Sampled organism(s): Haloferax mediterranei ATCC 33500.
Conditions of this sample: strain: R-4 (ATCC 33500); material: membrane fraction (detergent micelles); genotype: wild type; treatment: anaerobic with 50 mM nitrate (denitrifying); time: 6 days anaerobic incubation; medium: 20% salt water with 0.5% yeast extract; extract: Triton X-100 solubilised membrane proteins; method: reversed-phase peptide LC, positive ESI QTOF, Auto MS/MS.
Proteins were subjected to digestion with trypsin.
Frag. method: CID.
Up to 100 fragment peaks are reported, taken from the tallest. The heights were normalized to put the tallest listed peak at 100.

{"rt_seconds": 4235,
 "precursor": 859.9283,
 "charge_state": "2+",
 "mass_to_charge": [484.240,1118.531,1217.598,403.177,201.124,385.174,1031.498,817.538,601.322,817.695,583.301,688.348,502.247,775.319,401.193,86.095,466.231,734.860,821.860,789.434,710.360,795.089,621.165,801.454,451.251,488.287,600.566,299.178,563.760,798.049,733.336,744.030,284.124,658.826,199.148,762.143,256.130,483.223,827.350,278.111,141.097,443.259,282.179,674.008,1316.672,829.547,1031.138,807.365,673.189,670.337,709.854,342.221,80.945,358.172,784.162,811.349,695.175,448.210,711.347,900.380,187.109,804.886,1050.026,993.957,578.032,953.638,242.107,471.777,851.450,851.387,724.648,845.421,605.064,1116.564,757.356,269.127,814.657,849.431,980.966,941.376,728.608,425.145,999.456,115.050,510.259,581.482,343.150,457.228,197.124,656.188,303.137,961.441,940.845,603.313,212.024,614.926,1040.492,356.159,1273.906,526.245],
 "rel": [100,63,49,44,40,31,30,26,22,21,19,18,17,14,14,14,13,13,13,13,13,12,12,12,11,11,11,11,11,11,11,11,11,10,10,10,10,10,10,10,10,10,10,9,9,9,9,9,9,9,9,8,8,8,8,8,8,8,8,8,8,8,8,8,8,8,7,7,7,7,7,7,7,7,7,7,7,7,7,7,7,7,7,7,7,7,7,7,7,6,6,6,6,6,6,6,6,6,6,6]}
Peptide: DSVTVVSN[Deamidated]DVVDALER [85%]
PTMs: deamidation on N8 | Theoretical neutral mass: 1717.8370 Da | Bonds covered: 7 of 15 | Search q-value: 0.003 | From protein: Stress response protein (usp, I3RBA8) | Species: Haloferax mediterranei | Precursor neutral mass: 1717.842 Da | Order taken from the database: D1-T4, N8-D9, A13-R16
Explained peaks: 488.287 is y4 | 603.313 is y5 | 801.454 is y7 | 1031.498 is y9 | 1118.531 is y10 | 1217.598 is y11 | 1316.672 is y12 | 658.826 is y12²⁺ | 403.177 is b4 | 502.247 is b5 | 601.322 is b6 | 688.348 is b7 | 1116.564 is b11 | 284.124 is b3-H2O | 385.174 is b4-H2O | 484.240 is b5-H2O | 583.301 is b6-H2O | 670.337 is b7-H2O | 900.380 is b9-H2O | 999.456 is b10-H2O | 187.109 is int. SV | 201.124 is int. VT | 86.095 is imm. L/I